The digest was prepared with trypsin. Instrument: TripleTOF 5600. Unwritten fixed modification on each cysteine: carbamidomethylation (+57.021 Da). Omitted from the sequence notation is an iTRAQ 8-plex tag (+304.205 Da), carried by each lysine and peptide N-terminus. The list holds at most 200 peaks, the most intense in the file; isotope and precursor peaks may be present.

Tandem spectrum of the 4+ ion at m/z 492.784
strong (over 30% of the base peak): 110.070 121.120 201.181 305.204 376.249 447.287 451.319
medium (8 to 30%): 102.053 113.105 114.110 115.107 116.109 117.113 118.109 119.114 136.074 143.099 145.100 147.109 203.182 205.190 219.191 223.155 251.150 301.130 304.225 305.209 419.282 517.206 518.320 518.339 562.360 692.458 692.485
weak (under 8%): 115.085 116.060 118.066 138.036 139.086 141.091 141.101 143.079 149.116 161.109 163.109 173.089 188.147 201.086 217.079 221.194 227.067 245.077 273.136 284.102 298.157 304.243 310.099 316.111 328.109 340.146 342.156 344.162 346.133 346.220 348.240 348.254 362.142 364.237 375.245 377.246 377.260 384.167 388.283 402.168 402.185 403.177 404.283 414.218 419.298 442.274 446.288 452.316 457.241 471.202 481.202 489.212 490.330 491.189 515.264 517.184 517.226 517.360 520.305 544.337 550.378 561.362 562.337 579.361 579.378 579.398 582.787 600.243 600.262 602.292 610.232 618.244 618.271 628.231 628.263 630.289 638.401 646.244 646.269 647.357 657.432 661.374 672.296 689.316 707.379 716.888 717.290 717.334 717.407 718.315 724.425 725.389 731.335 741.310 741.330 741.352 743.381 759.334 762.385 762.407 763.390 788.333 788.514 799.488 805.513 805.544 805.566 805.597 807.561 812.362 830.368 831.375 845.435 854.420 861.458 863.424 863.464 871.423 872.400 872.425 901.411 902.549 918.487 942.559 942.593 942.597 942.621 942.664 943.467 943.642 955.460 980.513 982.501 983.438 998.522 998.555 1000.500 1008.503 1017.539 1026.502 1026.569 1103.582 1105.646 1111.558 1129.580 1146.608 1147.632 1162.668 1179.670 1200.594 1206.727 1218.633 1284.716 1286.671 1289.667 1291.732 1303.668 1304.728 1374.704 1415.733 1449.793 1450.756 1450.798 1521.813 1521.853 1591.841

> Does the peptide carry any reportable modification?
Nope.

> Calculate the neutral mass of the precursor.
It is 1967.107 Da, since (m/z − 1.00728) × 4 gives that value.

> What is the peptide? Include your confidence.
AAAEDTYHILQK (0.99)

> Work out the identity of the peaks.
ion	m/z
y(1)	451.319
y(2)	579.378
y(3)	692.458
y(4)	805.544
y(5)	942.597
y(6)	1105.646
y(7)	1206.727
y(8)^2	661.374
y(9)	1450.756
y(10)	1521.813
b(1)	376.249
b(2)	447.287
b(3)	518.320
b(4)	647.357
b(5)	762.407
b(6)	863.424
b(7)	1026.502
y(2)-H2O	561.362
y(2)-NH3	562.360
y(4)-NH3	788.514
y(8)-NH3	1304.728
y(9)-H2O^2	716.888
b(6)-H2O	845.435
b(7)-H2O	1008.503
a(1)	348.254
a(2)	419.298
a(3)	490.330
int AE	201.086
int HI-CO	223.155
int ED-H2O	227.067
int ED	245.077
int HI	251.150
int YH-CO	273.136
int YH	301.130
int AED	316.111
int HIL	364.237
int TYHI	515.264
int DTYH	517.206
Imm-H	110.070
Imm-Y	136.074
tag reporter	113.105
tag reporter	114.110
tag reporter	115.107
tag reporter	116.109
tag reporter	117.113
tag reporter	118.109
tag reporter	119.114
tag reporter	121.120